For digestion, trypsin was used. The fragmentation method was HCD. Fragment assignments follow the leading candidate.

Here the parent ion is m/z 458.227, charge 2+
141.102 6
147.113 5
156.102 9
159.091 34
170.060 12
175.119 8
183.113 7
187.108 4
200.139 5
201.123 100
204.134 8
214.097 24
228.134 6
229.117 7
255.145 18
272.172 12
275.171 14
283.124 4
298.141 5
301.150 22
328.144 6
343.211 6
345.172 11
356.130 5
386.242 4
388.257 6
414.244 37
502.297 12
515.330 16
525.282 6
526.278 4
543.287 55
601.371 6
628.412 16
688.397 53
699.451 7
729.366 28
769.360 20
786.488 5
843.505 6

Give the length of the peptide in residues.
It has 7 residues.

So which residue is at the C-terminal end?
R = arginine.

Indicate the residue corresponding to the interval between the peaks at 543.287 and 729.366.
The distance between the peaks is 186.079, which fits the residue mass of tryptophan (W), 186.079.

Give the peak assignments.
y5 (543.287), y4 (414.244), imm(W) (159.091), y6 (729.366), y2-NH3 (255.145), y2 (272.172), a2 (345.172), y1 (175.119), y3 (343.211), y5-H2O (525.282)

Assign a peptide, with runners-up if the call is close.
WWEAAPR
Estimated confidence: very strong, 99%
Apparently also in the isolation window: DISVNIAGK, charge 2, m/z 458.76; its peaks: y1 (147.113), y2 (204.134), b2 (229.117), y3 (275.171), y4 (388.257), y5 (502.297), y7 (688.397)